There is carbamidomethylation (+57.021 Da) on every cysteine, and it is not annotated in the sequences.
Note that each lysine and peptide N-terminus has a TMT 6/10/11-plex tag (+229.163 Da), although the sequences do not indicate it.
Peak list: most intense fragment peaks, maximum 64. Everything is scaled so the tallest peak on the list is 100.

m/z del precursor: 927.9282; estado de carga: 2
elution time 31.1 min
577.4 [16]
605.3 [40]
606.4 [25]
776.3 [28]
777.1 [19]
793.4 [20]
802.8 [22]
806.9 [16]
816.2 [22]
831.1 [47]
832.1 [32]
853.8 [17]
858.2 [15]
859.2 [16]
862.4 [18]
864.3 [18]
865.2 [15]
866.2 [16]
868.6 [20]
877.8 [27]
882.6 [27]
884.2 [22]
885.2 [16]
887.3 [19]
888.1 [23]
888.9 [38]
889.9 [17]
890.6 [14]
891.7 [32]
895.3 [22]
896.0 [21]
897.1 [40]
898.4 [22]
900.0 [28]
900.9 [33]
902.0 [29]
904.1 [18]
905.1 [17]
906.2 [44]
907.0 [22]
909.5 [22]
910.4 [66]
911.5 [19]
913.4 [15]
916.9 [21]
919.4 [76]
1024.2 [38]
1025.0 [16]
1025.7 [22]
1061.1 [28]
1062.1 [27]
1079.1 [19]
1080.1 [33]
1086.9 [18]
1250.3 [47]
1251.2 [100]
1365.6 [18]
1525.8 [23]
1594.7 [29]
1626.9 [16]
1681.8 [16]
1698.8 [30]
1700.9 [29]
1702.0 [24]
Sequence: TCNPETFPSSNESR (90%)
Mods: only the fixed ones
Mass error: +0.1 ppm
Backbone bonds with an ion: 3 of 13
Ion assignments:
1250.3 → y11
831.1 → b5
605.3 → b3
1024.2 → y9
832.1 → b5 isotope
776.3 → y7
1079.1 → b7
904.1 → a6
1025.0 → y9 isotope

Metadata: The sample under study is from Homo sapiens. Experimental condition: run type: fraction series; material: hiPSC-derived pancreatic endocrine cells and adult pancreatic islets (mixed in TMT pool); extract: basic pH reversed-phase peptide fraction. The digestion used trypsin. The instrument in this experiment was Orbitrap Fusion; ions were fragmented by CID. Fragments were measured at unit resolution, so match them within 0.5 m/z.